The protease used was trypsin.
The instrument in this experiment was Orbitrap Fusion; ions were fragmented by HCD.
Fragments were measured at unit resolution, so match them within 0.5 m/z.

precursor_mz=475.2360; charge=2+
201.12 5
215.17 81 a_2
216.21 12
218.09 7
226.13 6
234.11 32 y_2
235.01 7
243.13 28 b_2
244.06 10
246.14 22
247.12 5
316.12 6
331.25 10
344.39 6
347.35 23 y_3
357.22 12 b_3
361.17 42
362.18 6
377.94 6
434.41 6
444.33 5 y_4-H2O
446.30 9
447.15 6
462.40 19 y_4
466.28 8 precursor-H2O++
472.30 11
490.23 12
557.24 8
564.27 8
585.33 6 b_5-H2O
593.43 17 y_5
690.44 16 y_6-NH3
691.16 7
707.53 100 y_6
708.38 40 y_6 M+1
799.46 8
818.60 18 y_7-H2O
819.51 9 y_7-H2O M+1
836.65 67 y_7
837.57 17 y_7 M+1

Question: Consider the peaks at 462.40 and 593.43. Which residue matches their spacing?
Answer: The spacing of 131.03 matches methionine (M), whose residue mass is 131.04.

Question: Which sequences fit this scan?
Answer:
  LENMDISK [99%]

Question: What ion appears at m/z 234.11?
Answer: The signal at m/z 234.11 is annotated y_2: the last 2 residues (SK), charge 1+.

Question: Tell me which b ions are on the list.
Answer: b2 and b3.

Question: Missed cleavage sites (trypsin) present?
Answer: No site was missed.